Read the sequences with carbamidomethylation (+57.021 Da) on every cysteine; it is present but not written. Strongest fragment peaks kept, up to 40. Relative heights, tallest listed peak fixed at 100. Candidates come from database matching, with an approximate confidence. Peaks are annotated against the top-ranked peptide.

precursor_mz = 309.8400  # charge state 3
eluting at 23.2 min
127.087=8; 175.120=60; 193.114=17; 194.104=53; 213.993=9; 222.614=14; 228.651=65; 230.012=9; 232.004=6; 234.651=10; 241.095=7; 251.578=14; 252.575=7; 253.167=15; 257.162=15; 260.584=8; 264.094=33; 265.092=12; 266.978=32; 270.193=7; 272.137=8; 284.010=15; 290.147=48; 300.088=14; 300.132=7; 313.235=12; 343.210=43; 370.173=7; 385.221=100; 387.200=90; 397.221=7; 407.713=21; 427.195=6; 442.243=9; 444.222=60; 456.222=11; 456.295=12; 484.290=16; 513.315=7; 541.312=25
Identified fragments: b2-NH3(2+) = 127.087 | y1 = 175.120 | b3(2+) = 193.114 | y3(2+) = 194.104 | y4(2+) = 222.614 | b2-NH3 = 253.167 | b2 = 270.193 | y2-H2O = 272.137 | y2 = 290.147 | y3-NH3 = 370.173 | b3 = 385.221 | y3 = 387.200 | y7(2+) = 407.713 | y4-NH3 = 427.195 | y4 = 444.222 | a4 = 456.295 | b4 = 484.290 | a5 = 513.315 | b5 = 541.312
Candidates, best first: {"IRDVGPDR": "99%"}
Molecular formula: C38H66N14O13
Protein: ATP synthase subunit s, mitochondrial (DMAC2L, Q99766)
Position in protein: 42-49
Precursor neutral mass: 926.498 Da
Order not shown by the fragments: none

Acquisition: Origin (species): Homo sapiens. The protease used was trypsin. The spectra were recorded with HCD fragmentation.